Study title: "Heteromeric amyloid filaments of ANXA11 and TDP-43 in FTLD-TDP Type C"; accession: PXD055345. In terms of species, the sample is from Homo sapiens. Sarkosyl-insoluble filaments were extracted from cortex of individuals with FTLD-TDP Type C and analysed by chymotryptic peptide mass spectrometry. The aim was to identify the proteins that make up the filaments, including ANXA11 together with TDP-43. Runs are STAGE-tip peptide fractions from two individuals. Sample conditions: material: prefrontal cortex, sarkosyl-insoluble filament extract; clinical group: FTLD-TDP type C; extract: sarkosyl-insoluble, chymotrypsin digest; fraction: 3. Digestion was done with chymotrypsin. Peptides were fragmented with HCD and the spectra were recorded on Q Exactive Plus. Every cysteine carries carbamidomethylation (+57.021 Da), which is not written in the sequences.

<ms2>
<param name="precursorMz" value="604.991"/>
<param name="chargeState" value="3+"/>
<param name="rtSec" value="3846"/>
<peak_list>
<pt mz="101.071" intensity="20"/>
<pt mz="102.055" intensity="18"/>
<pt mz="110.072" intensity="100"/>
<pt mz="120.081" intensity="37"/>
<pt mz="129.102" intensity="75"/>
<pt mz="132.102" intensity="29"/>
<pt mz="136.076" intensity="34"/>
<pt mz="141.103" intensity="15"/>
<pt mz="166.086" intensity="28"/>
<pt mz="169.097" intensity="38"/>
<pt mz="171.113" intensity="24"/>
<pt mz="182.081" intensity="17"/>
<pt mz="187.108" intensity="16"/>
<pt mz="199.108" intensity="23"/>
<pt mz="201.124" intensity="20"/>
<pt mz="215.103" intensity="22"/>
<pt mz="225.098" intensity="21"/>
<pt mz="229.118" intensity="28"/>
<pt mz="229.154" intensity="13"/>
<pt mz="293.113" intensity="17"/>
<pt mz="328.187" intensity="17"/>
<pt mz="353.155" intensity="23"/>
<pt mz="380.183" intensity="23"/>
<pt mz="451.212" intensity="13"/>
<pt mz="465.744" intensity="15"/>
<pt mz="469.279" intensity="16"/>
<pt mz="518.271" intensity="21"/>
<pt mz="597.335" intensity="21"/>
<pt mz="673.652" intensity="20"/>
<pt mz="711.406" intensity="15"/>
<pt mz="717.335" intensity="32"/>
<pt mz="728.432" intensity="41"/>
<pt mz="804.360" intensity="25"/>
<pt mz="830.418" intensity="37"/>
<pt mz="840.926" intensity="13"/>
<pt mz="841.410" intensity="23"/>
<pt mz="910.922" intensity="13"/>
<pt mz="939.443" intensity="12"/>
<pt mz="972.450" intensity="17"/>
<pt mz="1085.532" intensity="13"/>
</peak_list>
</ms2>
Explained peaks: 101.071: imm(Q), 102.055: imm(E), 110.072: imm(H), 132.102: y1, 225.098: b2, 353.155: b3, 451.212: b9(2+), 469.279: int PKTAA, 597.335: int PKTAAQ, 711.406: y7-NH3, 728.432: y7, 804.360: b8, 972.450: b10, 1085.532: b11
Interpretation: SHQPGPEAPALPKTAAQL [0.90]
Mods: none; From protein: Valine--tRNA ligase (VARS1, P26640); Precursor neutral mass: 1811.951 Da; Order not fixed by the main ion series: S1-H2, P4-A8, P12-Q17